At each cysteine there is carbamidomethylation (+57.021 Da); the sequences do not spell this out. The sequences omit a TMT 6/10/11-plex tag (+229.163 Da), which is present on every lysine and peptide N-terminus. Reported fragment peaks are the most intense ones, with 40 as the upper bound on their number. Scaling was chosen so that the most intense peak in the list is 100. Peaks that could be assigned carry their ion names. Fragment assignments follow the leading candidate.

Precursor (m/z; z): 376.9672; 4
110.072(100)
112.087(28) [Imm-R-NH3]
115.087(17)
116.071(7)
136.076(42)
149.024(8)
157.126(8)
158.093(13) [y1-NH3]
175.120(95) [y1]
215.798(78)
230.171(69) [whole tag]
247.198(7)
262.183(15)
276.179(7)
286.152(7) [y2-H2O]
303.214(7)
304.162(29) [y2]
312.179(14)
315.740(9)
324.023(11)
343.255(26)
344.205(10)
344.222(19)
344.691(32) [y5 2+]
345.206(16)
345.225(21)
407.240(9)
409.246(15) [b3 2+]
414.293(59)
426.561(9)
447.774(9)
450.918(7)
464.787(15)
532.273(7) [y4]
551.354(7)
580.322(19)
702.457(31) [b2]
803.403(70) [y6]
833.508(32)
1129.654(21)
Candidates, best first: {"KDDRVEER": "high, 99%"}
Mods: only the fixed ones
Formula: C57[13C]8H111N17[15N]2O21
Error: -0.9 ppm
Matched intensity: 39%
Cleavages seen: 5 of 7
Protein match: Eukaryotic translation initiation factor 3 subunit A (EIF3A, Q14152)
Position in protein: 1317-1324
Protein's organism: Homo sapiens

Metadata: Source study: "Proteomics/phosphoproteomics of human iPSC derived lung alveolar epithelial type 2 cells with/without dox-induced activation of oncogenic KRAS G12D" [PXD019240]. Organism of origin: Homo sapiens. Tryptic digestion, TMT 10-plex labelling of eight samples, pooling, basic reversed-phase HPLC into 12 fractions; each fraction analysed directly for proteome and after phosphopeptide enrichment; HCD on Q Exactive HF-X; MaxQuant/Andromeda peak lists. Recorded for this sample: strain: iPSC line with NKX2-1 GFP and SFTPC tdTomato reporters; material: iPSC-derived alveolar epithelial type 2 cells; genotype: doxycycline-inducible KRAS G12D in AAVS1; extract: whole proteome; tmt mix: doxycycline vs vehicle. Cleavage enzyme: trypsin. The instrument was Q Exactive HF-X. Fragment m/z values are singly charged equivalents where a charge could be assigned, and as recorded otherwise.